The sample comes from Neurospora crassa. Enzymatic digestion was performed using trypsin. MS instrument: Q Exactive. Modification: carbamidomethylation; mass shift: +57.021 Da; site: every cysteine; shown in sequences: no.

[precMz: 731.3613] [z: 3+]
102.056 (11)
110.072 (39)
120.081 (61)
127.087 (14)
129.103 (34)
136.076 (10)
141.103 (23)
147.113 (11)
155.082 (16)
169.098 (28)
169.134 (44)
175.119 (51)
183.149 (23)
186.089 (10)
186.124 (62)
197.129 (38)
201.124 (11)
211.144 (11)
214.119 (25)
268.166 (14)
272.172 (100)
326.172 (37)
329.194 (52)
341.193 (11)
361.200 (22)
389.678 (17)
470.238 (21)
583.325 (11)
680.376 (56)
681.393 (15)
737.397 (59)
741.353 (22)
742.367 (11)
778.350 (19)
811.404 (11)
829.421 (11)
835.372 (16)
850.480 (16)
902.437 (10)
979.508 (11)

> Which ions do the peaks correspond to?
- y1, 175.119
- y2, 272.172
- y6, 778.350
- y6^2+, 389.678
- y7, 835.372
- b2, 214.119
- y3-H3PO4, 341.193
- y4-H3PO4, 470.238
- y5-H3PO4, 583.325
- y6-H3PO4, 680.376
- y7-H3PO4, 737.397
- y8-H3PO4, 850.480
- a2, 186.124
- int GP-CO, 127.087
- int AP-CO, 141.103
- int GP, 155.082
- int AP, 169.098
- int PV-CO, 169.134
- int PL-CO, 183.149
- int PV, 197.129
- int PL, 211.144
- int APV, 268.166
- int PVE, 326.172
- immonium E, 102.056
- immonium F, 120.081

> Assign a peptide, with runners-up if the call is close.
NVGTFDLTAPVELGPLES[+79.9663]PR
P(correct): 0.99

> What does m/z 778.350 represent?
The ion observed at m/z 778.350 is y6. It represents the last 6 residues (PLESPR), charge 1+.

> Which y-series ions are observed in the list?
y1, y2, y6 and y7.

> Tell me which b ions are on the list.
b2.